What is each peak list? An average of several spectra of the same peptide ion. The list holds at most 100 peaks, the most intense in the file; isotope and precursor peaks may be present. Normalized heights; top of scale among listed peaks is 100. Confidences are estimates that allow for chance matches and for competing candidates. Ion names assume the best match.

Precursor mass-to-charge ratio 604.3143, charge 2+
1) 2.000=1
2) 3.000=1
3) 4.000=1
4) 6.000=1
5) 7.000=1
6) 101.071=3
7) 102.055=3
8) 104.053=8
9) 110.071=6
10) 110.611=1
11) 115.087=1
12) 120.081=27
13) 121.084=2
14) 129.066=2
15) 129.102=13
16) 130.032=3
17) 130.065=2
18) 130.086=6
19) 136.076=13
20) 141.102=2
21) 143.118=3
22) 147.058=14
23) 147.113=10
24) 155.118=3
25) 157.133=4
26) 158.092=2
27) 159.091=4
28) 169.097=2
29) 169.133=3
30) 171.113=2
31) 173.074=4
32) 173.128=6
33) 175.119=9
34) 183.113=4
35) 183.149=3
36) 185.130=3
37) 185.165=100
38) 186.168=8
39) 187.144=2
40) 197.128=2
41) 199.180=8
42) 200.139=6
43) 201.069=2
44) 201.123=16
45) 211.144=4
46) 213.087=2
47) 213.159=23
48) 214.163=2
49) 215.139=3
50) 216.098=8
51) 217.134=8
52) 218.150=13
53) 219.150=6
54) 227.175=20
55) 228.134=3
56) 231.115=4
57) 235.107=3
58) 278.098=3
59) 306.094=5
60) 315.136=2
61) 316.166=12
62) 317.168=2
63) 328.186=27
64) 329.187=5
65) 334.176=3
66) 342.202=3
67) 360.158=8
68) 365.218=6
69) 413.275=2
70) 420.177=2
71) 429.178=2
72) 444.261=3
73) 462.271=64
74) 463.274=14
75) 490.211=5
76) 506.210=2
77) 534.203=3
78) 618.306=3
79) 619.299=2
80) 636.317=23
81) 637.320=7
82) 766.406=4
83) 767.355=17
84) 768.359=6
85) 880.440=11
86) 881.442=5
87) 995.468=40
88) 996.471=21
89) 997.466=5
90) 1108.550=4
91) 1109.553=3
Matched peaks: 104.053 is M immonium, 120.081 is F immonium, 121.084 is F immonium M+1, 129.102 is y1-H2O+, 130.086 is y1-NH3+, 147.113 is y1+, 185.165 is a2+, 186.168 is a2+ M+1, 200.139 is y2-H2O+, 201.123 is y2-NH3+, 213.159 is b2+, 214.163 is b2+ M+1, 218.150 is y2+, 278.098 is MC[Propionamide]-CO internal, 306.094 is MC[Propionamide] internal, 316.166 is PFA internal, 317.168 is PFA internal M+1, 328.186 is b3+, 329.187 is b3+ M+1, 342.202 is IDL internal, 360.158 is DLM internal, 365.218 is y3+, 444.261 is y4-H2O+, 462.271 is y4+, 463.274 is y4+ M+1, 490.211 is C[Propionamide]PFA internal, 534.203 is DLMC[Propionamide] internal, 636.317 is y5+, 637.320 is y5+ M+1, 767.355 is y6+, 768.359 is y6+ M+1, 880.440 is y7+, 881.442 is y7+ M+1, 995.468 is y8+, 996.471 is y8+ M+1, 997.466 is y8+ M+2, 1108.550 is y9+, 1109.553 is y9+ M+1
Top candidate: VIDLMC[Propionamide]PFAK
Probability: 0.99
Monoisotopic mass: 1206.6141 Da
Explained intensity: 73%
Backbone bonds with an ion: 9 of 9
Order not shown by the fragments: none

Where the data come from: The sample was sourced from Escherichia coli. The peptide ions were fragmented by HCD.